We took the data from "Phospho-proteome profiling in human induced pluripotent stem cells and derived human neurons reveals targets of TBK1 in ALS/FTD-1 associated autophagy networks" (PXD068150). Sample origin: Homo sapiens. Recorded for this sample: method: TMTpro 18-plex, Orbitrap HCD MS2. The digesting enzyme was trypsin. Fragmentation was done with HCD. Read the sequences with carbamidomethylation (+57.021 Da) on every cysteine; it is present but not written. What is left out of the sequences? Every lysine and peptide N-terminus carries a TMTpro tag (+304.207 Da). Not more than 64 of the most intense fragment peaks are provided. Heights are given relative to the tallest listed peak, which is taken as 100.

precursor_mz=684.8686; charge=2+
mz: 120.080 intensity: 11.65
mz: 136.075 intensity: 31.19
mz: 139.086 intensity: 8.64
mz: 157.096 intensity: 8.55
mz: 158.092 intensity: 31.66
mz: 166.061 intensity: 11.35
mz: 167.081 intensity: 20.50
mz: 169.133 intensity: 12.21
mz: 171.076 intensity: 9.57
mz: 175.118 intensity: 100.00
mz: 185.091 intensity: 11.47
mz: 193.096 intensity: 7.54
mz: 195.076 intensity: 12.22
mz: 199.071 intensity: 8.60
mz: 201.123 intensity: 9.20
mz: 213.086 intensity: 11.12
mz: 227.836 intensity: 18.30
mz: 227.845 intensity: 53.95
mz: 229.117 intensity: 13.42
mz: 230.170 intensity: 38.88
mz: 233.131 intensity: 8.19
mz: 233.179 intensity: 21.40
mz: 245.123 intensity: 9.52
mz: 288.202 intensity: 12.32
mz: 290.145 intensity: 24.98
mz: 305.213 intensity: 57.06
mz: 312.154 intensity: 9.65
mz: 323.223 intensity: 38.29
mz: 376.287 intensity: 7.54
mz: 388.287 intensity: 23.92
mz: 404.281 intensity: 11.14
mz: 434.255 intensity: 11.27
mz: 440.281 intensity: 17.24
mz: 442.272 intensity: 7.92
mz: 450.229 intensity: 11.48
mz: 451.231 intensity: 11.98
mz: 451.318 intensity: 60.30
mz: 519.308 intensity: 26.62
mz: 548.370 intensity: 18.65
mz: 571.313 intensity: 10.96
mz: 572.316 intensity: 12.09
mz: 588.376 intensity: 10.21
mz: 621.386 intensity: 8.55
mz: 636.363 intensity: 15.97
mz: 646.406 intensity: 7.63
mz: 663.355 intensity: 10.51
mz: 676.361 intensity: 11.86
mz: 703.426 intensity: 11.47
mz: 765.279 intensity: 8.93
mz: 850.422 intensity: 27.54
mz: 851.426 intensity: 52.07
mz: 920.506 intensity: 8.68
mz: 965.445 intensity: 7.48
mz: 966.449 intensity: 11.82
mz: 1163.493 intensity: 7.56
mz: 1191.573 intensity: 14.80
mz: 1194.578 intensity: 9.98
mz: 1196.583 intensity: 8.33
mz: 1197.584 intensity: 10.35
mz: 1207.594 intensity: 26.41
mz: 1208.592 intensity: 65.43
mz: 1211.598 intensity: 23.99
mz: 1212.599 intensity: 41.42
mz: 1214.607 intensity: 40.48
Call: VDLASETSSR [confident]
PTMs: only the fixed ones
Formula: C50[13C]7H98N14[15N]2O22
Monoisotopic mass: 1367.7217 Da
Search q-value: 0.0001
Source protein: RNA-binding protein 34 (RBM34, P42696)
Residues: 275-284
Protein's organism: Homo sapiens
Labelled peaks: 175.118 y1; 450.229 y4; 850.422 y8; 965.445 y9; 404.281 b1; 519.308 b2; 703.426 b4; 158.092 y1-NH3; 245.123 y2-NH3; 376.287 a1; 305.213 intact tag